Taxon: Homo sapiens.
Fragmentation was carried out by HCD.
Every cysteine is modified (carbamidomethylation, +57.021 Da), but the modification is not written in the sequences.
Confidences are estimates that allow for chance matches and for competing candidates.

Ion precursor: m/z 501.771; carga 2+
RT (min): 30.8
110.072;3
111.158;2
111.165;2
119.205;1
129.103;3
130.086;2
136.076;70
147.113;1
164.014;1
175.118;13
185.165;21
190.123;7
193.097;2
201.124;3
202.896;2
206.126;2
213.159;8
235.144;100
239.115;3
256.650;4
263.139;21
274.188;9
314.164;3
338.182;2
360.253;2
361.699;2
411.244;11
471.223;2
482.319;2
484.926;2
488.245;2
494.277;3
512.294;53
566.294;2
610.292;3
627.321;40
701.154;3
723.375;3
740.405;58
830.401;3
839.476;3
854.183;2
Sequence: YVIDTHVR
Certainty: 0.99
Not ruled out: nothing close
Modified residues: none
Formula: C45H71N13O13
Monoisotopic mass: 1001.5294 Da
Protein match: Cell adhesion molecule CEACAM21 (CEACAM21, Q3KPI0)
Organism: Homo sapiens
Precursor neutral mass: 1001.527 Da
Assignments: 175.118 y1, 274.188 y2, 411.244 y3, 512.294 y4, 256.650 y4(2+), 627.321 y5, 314.164 y5(2+), 740.405 y6, 839.476 y7, 263.139 b2, 610.292 y5-NH3, 723.375 y6-NH3, 361.699 y6-H2O(2+), 235.144 a2, 185.165 internal VI-CO, 213.159 internal VI, 239.115 internal TH, 338.182 internal THV, 110.072 imm H, 136.076 imm Y